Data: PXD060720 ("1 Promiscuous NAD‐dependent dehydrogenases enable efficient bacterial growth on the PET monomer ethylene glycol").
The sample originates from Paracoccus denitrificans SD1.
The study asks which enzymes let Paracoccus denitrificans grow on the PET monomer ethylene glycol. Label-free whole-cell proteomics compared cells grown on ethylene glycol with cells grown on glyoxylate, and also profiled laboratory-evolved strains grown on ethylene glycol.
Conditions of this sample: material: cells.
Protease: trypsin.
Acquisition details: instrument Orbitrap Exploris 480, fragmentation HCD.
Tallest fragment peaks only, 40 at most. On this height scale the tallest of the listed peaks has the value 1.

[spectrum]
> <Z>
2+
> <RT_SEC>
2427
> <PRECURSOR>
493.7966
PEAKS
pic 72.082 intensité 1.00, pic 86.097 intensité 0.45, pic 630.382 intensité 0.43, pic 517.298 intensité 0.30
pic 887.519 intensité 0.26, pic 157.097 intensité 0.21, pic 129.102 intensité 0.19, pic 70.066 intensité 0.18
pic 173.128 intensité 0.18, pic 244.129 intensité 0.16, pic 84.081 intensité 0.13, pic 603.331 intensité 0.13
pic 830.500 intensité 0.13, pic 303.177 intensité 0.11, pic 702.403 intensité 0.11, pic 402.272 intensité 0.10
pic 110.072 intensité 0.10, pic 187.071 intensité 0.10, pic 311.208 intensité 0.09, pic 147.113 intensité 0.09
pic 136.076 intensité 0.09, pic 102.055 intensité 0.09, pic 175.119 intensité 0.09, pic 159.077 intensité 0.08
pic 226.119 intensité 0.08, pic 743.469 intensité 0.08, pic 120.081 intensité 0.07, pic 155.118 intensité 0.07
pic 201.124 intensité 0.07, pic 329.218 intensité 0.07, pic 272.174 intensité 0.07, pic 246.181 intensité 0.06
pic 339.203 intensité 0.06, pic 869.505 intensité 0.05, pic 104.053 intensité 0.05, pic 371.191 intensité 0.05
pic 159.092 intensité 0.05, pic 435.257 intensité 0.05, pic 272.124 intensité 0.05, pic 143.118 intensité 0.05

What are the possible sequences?
VGSIIN[Deamidated]GVVK
ID confidence: firm
Other candidates: none in contention

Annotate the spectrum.
72.082 Imm-V | 84.081 Imm-K-NH3 | 86.097 Imm-L/I | 129.102 a2 | 147.113 y1 | 157.097 b2 | 173.128 internal SI-CO | 201.124 internal SI | 226.119 b3-H2O | 244.129 b3 | 246.181 y2 | 272.124 internal N[Deamidated]GV | 339.203 b4-H2O | 371.191 internal N[Deamidated]GVV | 402.272 y4 | 435.257 y9-H2O^2 | 517.298 y5 | 630.382 y6 | 743.469 y7 | 830.500 y8 | 869.505 y9-H2O | 887.519 y9

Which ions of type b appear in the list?
b2 and b3.

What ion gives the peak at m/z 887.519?
m/z 887.519: y9, the last 9 residues (GSIINGVVK), charge 1+.